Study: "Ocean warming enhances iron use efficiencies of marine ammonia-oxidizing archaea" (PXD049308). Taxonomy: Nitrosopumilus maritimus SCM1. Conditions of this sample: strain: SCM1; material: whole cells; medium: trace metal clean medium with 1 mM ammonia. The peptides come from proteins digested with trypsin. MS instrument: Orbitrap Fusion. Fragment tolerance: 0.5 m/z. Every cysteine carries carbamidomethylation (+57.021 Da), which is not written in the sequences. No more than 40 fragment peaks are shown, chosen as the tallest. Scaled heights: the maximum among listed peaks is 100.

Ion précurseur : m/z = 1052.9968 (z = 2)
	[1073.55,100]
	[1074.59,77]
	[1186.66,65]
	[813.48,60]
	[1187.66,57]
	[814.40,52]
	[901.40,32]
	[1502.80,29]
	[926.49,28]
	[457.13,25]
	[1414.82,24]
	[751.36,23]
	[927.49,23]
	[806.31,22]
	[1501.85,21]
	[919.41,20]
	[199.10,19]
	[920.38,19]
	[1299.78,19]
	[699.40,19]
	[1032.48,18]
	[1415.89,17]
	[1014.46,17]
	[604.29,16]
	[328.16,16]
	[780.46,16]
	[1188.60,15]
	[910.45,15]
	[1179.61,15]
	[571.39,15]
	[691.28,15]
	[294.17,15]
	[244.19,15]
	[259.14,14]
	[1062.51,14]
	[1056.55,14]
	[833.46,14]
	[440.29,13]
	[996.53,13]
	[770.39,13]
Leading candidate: GGSGSEESDIIFINQNYFK (0.99)
PTMs: none | Precursor error: +2.0 ppm | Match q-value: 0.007 | Source protein: Blue (Type 1) copper domain protein (Nmar_1637, A9A1L8) | Position in protein: 25-43 | Species: Nitrosopumilus maritimus | Peptide ends: one end was not made by the enzyme
Annotated peaks: b4 (259.14), y2 (294.17), b5-H2O (328.16), y3-NH3 (440.29), b6-H2O (457.13), y4 (571.39), b7 (604.29), b8 (691.28), y5 (699.40), y12(2+) (751.36), b9 (806.31), y6 (813.48), b10-H2O (901.40), b10 (919.41), y7 (926.49), b11-H2O (1014.46), b11 (1032.48), y8-NH3 (1056.55), y8 (1073.55), y8 isotope (1074.59), b12 (1179.61), y9 (1186.66), y9 isotope (1187.66), y10 (1299.78), y11 (1414.82), y11 isotope (1415.89), y12 (1501.85)